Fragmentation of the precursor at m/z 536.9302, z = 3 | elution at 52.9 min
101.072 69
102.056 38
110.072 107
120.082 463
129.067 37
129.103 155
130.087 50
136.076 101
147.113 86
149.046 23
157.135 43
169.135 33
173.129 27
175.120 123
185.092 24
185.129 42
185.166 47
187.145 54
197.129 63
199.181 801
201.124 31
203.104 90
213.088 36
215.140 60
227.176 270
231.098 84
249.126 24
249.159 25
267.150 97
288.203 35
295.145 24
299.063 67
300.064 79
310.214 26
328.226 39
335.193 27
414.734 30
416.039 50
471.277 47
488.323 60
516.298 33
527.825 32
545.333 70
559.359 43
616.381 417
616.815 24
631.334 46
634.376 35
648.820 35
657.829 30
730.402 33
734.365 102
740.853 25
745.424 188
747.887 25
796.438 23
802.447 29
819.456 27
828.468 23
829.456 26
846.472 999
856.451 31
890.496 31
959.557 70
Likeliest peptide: FFEM[Oxidation]IENHPLSTK
Assignment confidence: good, 90%
Molecular formula: C73H109N17O22S
Error: +2.1 ppm
Bond coverage: 5 of 12
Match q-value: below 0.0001
Taxon: Homo sapiens
Observed mass: 1607.769 Da
Fragment matches: 102.06 (imm(E)); 110.07 (imm(H)); 120.08 (imm(F)); 129.10 (y1-H2O); 130.09 (y1-NH3); 147.11 (y1); 267.15 (a2); 295.15 (b2); 335.19 (y3); 545.33 (y5); 648.82 (y11-H2O(2+)); 657.83 (y11(2+)); 796.44 (y7)
Probably co-isolated: IITEGASILR [z=2] - 175.12 (y1); 227.18 (b2); 288.20 (y2); 328.23 (b3); 488.32 (y4); 559.36 (y5); 616.38 (y6); 745.42 (y7); 846.47 (y8); 959.56 (y9)

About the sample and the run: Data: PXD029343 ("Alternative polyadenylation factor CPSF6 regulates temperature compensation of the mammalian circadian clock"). Material from Homo sapiens was analysed. The study asks how knockdown of the polyadenylation factor CPSF6 alters temperature compensation of the circadian clock in human U-2 OS cells. Control (non-silencing shRNA) and CPSF6 knockdown cells were grown at 32, 37 and 39 °C in four replicates each. Proteomes were compared alongside 3′-end RNA-seq. Experimental condition: strain: U-2 OS; material: cells. Enzyme used for proteolysis: trypsin. Fragmentation by HCD; spectra measured on Q Exactive HF.